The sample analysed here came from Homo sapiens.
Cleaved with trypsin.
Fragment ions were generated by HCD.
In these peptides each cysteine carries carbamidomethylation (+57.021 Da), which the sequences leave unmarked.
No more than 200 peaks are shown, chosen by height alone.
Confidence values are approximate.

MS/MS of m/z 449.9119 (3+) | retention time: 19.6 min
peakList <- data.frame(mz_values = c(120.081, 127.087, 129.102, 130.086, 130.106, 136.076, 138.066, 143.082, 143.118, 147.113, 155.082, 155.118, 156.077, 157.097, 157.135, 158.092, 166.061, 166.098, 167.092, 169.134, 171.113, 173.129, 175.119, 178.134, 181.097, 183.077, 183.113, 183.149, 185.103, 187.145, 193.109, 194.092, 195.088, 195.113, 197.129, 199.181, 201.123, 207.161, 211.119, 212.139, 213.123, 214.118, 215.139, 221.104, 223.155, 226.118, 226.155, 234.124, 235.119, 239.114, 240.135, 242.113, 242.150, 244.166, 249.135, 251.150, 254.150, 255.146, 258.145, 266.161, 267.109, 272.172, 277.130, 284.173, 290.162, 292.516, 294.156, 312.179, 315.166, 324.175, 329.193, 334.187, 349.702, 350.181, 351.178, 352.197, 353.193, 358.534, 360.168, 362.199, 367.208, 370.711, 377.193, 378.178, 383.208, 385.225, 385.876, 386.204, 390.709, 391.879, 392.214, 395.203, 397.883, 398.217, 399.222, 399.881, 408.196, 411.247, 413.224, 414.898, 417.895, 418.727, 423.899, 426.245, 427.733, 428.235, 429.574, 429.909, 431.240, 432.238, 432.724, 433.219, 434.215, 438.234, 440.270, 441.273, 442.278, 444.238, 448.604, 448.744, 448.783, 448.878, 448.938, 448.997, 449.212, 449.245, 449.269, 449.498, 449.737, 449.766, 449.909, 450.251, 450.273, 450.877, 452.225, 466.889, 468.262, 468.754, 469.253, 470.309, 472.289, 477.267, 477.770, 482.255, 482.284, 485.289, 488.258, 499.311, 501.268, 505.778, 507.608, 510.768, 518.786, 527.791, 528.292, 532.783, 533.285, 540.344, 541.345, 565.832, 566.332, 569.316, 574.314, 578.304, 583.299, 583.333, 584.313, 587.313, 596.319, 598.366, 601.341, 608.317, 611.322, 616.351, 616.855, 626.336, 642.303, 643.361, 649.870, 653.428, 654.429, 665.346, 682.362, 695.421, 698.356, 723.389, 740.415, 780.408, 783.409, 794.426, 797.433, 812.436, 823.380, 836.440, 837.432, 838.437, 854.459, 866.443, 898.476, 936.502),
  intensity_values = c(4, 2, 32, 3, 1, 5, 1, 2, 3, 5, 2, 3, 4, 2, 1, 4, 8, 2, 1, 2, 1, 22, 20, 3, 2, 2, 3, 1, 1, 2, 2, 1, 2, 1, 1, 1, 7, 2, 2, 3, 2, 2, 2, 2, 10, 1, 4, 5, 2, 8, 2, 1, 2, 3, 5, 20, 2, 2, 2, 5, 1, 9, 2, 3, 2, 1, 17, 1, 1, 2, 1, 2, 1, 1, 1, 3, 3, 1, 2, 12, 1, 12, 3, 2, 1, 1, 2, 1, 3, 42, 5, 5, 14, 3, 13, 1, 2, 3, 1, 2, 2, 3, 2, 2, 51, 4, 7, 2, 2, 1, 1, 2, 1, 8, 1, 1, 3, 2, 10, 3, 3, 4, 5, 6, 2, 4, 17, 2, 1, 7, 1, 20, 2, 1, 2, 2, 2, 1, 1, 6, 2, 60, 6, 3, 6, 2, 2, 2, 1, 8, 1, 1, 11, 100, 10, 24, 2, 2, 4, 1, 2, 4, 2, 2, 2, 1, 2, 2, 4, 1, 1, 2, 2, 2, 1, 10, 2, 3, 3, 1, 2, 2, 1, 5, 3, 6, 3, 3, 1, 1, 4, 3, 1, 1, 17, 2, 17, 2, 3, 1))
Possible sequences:
1) (carb)-LHTVGGPGSARPR, 0.99
Molecular formula: C56H94N22O17
Share of listed intensity explained: 56%
Cleavages seen: 10 of 12
Protein: Protein capicua homolog (CIC, Q96RK0)
Protein positions: 1250-1262
Protein's organism: Homo sapiens
Order not shown by the fragments: G8-S9, A10-R11
Ion assignments: y11++ 527.791, y10++ 477.267, y9++ 427.733, a1 129.102, int(TV-CO) 173.129, y1 175.119, y9-NH3 837.432, y9 854.459, b2 294.156, y12+++ 397.883, y8++ 399.222, y7-NH3++ 362.199, y7++ 370.711, y11-H2O++ 518.786, y11++ isotope 528.292, y6-NH3 626.336, y2 272.172, int(HT) 239.114, int(TV) 201.123, y10++ isotope 477.770, y4-NH3 482.284, y7-NH3 723.389, a2 266.161, b3 395.203, y12++ 596.319, y5-NH3 569.316, y9++ isotope 428.235, y1-NH3 158.092, y8 797.433, y12+++ isotope 398.217, y7 740.415, b3-H2O 377.193, y8-NH3++ 390.709, y11+++ 352.197, y3-NH3 411.247, y8-NH3 780.408, y6 643.361, y9-H2O++ 418.727, int(TV-H2O) 183.113, int(HT-CO) 211.119, b1 157.097, int(GP-CO) 127.087, b12++ 587.313, b12-H2O++ 578.304, int(HT-H2O) 221.104, y4 499.311, p-NH3+++ 444.238, int(TVG) 258.145, y2-NH3 255.146, y9-NH3 isotope 838.437, int(VGG) 214.118, y10-H2O++ 468.262, int(TVG-H2O) 240.135, b6 608.317, int(GP) 155.082, int(TVGG) 315.166, a1 isotope 130.106, p+++ 449.909, a3 367.208, int(PGS) 242.113, int(PGSAR) 469.253, y10-NH3++ 468.754, y10-NH3 936.502